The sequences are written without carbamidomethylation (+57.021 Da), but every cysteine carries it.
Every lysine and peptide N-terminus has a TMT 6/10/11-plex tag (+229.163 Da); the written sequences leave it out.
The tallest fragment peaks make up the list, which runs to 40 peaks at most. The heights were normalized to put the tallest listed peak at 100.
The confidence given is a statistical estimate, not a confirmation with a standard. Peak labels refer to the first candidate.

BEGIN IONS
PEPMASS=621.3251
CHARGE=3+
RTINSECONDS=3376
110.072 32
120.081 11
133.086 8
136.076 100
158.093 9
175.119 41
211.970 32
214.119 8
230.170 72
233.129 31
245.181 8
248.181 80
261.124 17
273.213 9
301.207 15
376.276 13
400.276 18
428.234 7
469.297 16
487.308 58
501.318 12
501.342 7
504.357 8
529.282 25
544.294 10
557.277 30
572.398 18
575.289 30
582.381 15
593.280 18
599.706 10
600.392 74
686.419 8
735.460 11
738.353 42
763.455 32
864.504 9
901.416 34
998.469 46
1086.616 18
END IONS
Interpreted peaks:
136.076 → Y immonium
158.093 → y1-NH3
175.119 → y1
230.170 → intact tag
233.129 → PY-CO internal
261.124 → PY internal
273.213 → a1
301.207 → b1
400.276 → b2
469.297 → b3-H2O
487.308 → b3
557.277 → y5-H2O
572.398 → a4
575.289 → y5
582.381 → b4-H2O
600.392 → b4
735.460 → a5
738.353 → y6
763.455 → b5
864.504 → b6
901.416 → y7
998.469 → y8
ID: AVSLYTPYYSQANR
Match confidence: secure, 99%
Molecular formula: C82[13C]4H129N20[15N]O25
Theoretical neutral mass: 1860.9573 Da
Cleavages seen: 10 of 13
Measured neutral mass: 1860.953 Da

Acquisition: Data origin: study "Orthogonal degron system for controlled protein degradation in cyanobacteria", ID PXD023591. The sample is from Synechococcus elongatus PCC 7942 = FACHB-805. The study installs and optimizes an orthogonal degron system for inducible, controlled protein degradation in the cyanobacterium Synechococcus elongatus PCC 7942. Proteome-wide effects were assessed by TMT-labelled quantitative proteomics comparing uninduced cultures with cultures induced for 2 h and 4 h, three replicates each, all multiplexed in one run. Conditions of this sample: strain: PCC 7942; method: TMT labelling, nanoLC-MS/MS Q Exactive HF-X, HCD DDA; mixed conditions: uninduced, 2 h induced, 4 h induced degron system (3 replicates each). Peptides were produced with trypsin as the protease.